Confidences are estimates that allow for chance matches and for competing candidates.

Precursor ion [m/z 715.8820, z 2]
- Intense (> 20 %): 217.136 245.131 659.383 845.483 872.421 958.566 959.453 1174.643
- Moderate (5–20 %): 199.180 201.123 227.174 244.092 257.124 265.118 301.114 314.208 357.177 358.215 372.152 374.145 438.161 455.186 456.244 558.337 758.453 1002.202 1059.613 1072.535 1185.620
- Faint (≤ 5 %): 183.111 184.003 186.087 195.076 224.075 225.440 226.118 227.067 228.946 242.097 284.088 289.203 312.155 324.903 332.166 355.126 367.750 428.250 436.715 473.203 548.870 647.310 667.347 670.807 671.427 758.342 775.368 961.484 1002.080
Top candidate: AGQDTISVTGNVLR 99%
Molecular formula: C59H103N19O22
Mass error: -2.1 ppm
Bond coverage: 7 of 13
Residues the ladder does not order: A1-Q3, G10-R14
Labelled peaks:
m/z 257.124: b3
m/z 301.114: internal GQD
m/z 355.126: b4-NH3
m/z 372.152: b4
m/z 455.186: b5-H2O
m/z 473.203: b5
m/z 558.337: y5
m/z 659.383: y6
m/z 758.453: y7
m/z 845.483: y8
m/z 958.566: y9
m/z 1059.613: y10
m/z 1174.643: y11
Looks chimeric with: MILLSPQEQQSR, 2+, precursor 715.38. Ions: b2 245.131, b3 358.215, y5 647.310, y6 775.368, y7 872.421, y8 959.453, y9 1072.535, y10 1185.620

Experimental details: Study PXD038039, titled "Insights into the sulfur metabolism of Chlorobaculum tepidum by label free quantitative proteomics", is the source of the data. The sample was taken from Chlorobaculum tepidum TLS. Conditions of this sample: material: whole cell lysate; time: 40 hours post incubation. The sample was digested using trypsin. Fragmentation used: HCD.